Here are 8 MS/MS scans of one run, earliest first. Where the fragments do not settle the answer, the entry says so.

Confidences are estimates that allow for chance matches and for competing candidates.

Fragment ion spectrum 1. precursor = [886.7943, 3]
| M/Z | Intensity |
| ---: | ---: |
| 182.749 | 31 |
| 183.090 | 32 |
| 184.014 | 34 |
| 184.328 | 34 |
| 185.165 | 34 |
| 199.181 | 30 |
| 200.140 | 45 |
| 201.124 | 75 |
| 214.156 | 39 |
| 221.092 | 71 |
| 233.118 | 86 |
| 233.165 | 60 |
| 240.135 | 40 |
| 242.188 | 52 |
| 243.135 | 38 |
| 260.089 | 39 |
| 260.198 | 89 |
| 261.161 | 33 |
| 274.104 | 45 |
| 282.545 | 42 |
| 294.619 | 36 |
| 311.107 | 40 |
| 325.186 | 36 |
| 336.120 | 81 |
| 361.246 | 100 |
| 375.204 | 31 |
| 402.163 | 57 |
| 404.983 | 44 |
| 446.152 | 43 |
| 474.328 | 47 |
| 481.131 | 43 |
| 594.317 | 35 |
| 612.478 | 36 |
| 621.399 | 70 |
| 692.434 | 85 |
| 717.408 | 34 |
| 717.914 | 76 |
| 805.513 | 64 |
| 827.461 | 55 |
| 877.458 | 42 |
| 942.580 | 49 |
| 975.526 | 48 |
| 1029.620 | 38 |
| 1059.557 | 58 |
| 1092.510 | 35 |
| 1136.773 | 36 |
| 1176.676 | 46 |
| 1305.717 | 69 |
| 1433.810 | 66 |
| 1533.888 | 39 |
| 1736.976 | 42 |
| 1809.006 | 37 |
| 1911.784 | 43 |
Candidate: YGDSGEQIAGFVKEFSHIAFLTIK isolated at M+1 - almost certain, 98%
Backbone bonds with an ion: 14 of 23 | Observed mass: 2657.361 Da (M+1 peak)
Peak identities: y3 (361.246), y2 (260.198), y6 (692.434), b3 (336.120), y12++ 13C (717.914), b2 (221.092), y5 (621.399), y11 (1305.717), y12 (1433.810), y7 (805.513), int(SGEQ) (402.163), y2-H2O (242.188), y8 (942.580), y4 (474.328), y10 (1176.676), int(SGE) (274.104), y15 (1736.976), int(GDS) (260.089), y9 (1029.620), b20++ (1092.510), y12++ (717.408), int(AGFV) (375.204)

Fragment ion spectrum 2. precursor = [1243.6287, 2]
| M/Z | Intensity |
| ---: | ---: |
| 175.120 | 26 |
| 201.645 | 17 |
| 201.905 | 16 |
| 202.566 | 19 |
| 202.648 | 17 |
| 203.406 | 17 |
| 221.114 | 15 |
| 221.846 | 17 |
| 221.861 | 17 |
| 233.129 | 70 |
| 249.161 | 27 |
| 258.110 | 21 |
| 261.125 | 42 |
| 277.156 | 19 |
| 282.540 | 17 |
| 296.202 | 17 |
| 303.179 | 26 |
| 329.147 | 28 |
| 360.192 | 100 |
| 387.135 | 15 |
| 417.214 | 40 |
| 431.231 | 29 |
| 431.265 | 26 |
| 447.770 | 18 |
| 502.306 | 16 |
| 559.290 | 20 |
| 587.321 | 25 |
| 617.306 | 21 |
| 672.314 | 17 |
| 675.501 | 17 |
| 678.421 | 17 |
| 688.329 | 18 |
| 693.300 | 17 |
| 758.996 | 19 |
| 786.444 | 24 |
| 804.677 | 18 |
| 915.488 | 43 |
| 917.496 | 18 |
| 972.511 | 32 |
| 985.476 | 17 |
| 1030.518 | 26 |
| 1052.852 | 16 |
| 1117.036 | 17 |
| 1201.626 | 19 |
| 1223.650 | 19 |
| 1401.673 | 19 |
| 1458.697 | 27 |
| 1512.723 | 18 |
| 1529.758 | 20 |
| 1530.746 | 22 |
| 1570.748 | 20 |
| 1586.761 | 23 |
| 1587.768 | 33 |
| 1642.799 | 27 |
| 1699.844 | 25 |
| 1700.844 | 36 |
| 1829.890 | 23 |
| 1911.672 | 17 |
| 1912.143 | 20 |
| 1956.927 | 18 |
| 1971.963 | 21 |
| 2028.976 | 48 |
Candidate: [+57.0215]-VPYVAQEIQEEIDELLQEQR - about even, 50%; else VPYVAQEIQEE[+57.0215]IDELLQEQR - less likely, 10%; else VPYVAQEIQE[+57.0215]EIDELLQEQR - less likely, 10%; else other - less likely, 30%
Localization is not certain.
Observed mass: 2485.243 Da
Peak identities for the first candidate: int(PYV) (360.192), y7 (915.488), b3 (417.214), int(PYVA) (431.231), int(AQE) (329.147), y1 (175.120), y8 (1030.518), y2 (303.179), b5 (587.321), y6 (786.444), int(PYVAQ) (559.290), y12 (1529.758), y11 (1401.673), int(PYVAQE) (688.329), y12-NH3 (1512.723), y18++ (1117.036)

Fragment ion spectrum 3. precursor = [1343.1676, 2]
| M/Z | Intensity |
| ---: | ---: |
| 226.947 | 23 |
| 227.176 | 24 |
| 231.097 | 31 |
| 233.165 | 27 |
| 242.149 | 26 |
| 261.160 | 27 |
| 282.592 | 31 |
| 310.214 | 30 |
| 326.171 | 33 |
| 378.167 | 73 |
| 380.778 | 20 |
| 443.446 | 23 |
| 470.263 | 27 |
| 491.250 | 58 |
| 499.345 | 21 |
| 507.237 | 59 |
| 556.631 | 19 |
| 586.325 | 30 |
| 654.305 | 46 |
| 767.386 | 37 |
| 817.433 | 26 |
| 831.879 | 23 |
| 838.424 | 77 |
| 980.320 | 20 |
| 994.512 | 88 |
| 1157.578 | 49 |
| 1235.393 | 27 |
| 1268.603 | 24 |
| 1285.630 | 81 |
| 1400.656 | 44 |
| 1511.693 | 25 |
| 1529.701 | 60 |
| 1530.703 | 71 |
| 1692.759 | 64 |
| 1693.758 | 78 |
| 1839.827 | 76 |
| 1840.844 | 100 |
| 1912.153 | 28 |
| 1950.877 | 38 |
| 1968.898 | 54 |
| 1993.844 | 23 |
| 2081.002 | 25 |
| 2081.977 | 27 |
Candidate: ILTEFLQFYEDQYGVALFNSMR isolated at M+1 - highly likely, 95%
Backbone bonds with an ion: 13 of 21 | Observed mass: 2684.321 Da (M+1 peak)
Peak identities: y15 13C (1840.844), y9 (994.512), y11 (1285.630), y14 13C (1693.758), y7 (838.424), y15 (1839.827), int(TEF) (378.167), y13 13C (1530.703), y14 (1692.759), y13 (1529.701), y4 (507.237), int(LTEF) (491.250), y10 (1157.578), y5 (654.305), y12 (1400.656), y16-NH3 (1950.877), y6 (767.386), int(TE) (231.097), b3-H2O (310.214), b5-H2O (586.325), int(FL-CO) (233.165), int(FL) (261.160), int(LQ) (242.149), y13-H2O (1511.693), y17 (2081.002), b2 (227.176), y11-NH3 (1268.603)

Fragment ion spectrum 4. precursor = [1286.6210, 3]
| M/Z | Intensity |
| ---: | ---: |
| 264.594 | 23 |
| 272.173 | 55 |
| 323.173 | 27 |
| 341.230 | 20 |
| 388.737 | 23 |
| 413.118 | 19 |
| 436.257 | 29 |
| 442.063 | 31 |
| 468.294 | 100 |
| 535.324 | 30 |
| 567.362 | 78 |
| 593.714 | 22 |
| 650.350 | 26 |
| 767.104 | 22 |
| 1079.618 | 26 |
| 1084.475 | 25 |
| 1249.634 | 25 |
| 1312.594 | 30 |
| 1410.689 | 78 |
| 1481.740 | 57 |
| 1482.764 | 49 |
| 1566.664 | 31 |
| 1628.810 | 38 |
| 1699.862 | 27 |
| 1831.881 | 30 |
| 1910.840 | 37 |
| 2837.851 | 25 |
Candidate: LLC[+57.0215]SGHDVSDGGLVTC[+57.0215]LLEMAFAGNC[+57.0215]GLQVDVPVPR isolated at M+1 - highly likely, 85%; else other - less likely, 15%
Backbone bonds with an ion: 9 of 35 | Observed mass: 3856.841 Da (M+1 peak)
Peak identities: y4 (468.294), b14 (1410.689), y5 (567.362), y14 (1481.740), y2 (272.173), y15 (1628.810), y16 (1699.862), y10 (1079.618), b10 (1084.475)

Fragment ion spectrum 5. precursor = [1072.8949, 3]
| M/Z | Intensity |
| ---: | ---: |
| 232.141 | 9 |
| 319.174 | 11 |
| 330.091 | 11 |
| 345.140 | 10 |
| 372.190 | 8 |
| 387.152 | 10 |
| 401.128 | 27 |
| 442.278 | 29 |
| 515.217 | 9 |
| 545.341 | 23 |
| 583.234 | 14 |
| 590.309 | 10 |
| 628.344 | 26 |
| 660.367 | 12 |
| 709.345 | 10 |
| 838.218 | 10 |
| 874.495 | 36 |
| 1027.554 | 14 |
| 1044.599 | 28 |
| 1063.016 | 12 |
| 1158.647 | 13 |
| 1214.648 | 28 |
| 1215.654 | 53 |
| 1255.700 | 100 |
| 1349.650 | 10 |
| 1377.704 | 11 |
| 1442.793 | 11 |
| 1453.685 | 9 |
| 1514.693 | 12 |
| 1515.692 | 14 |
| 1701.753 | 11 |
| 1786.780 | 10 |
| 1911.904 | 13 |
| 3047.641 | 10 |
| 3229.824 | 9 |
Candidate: GGLN[+0.9840]GVDIYSLVTENIQWPNGITLDLLSGR isolated at M+1 - more likely than not, 80%; else GGLNGVDIYSLVTEN[+0.9840]IQWPNGITLDLLSGR isolated at M+1 - less likely, 5%; else other - less likely, 15%
Observed mass: 3215.663 Da (M+1 peak)
Peak identities for the first candidate: y12 (1255.700), y8 (874.495), y10 (1044.599), y12++ (628.344), y5 (545.341), y11 (1158.647), y6 (660.367), y3 (319.174), b8-H2O (709.345), int(N[+0.9840]GVD) (387.152), int(TEN) (345.140), y2 (232.141)

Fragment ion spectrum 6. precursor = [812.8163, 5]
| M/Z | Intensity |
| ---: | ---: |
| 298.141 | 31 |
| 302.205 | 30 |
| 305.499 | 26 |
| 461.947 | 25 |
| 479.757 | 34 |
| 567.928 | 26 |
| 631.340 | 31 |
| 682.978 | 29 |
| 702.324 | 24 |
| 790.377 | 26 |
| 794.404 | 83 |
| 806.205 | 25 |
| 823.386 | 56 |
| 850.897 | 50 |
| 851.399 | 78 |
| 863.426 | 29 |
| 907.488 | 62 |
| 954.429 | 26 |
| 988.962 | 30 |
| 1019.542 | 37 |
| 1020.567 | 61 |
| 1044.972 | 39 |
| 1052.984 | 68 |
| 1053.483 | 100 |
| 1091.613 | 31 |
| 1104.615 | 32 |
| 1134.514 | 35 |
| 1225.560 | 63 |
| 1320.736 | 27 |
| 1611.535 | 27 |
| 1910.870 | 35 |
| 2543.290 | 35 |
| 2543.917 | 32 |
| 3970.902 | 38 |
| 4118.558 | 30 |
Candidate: LMEDLDRNKDQEVNFQEYVTFLGALALIYNE[+57.0215]ALK - less likely, 35%; else other - more likely than not, 65%
Observed mass: 4059.045 Da
Peak identities: b17++ 13C (1053.483), y6 (794.404), b14++ 13C (851.399), b17++ (1052.984), b20-H2O++ (1225.560), y7 (907.488), y8 (1020.567), b20+++ (823.386), b14++ (850.897), b18++ (1134.514), y5 (631.340), y9 (1091.613), b17+++ (702.324)

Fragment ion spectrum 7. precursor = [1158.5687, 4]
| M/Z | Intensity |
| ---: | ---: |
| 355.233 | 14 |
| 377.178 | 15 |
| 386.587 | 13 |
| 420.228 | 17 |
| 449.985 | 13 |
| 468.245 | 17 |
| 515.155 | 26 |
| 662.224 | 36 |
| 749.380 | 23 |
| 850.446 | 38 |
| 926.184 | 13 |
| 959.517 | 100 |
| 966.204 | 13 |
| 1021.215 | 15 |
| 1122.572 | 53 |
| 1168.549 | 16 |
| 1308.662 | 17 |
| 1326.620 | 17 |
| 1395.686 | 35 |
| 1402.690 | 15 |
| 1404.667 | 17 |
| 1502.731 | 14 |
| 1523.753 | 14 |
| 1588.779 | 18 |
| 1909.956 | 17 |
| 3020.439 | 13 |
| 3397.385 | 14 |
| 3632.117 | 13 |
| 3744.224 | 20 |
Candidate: GNVLFTVENTDPEC[+57.0215]YWLTNWIETILVQSWYPITVATN[+0.9840]SR - about even, 55%; else other - about even, 45%
Observed mass: 4630.246 Da
Peak identities: y9 (959.517), y10 (1122.572), y12 (1395.686), y7 (749.380), y11 (1308.662), y3 (377.178), y13 (1523.753)

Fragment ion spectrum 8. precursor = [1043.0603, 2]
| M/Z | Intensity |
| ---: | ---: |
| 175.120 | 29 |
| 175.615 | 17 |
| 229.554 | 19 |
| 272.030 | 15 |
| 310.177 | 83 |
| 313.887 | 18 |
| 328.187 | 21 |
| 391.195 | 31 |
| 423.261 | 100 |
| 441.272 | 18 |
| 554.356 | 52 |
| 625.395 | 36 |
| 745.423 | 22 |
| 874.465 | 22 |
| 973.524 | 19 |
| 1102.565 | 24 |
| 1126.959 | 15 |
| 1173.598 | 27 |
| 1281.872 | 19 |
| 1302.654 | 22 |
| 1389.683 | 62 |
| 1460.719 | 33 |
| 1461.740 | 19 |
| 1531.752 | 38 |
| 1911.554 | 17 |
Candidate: [+27.9949]-IVSLLAASEAEVEQLLSER - highly likely, 90%
Backbone bonds with an ion: 13 of 18 | Observed mass: 2084.106 Da
Peak identities: b4-H2O (423.261), b3-H2O (310.177), y12 (1389.683), b5 (554.356), y14 (1531.752), b6 (625.395), y13 (1460.719), y3 (391.195), y1 (175.120), y10 (1173.598), y9 (1102.565), y11 (1302.654), y7 (874.465), y6 (745.423), b3 (328.187), y8 (973.524), b4 (441.272)

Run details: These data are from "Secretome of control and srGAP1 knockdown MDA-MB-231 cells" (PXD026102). Sample species: Homo sapiens. Conditions of this sample: strain: MDA-MB-231; material: conditioned medium (secretome); health: breast cancer; time: 48 h conditioning. Proteins were proteolysed with trypsin. Instrument = Q Exactive HF.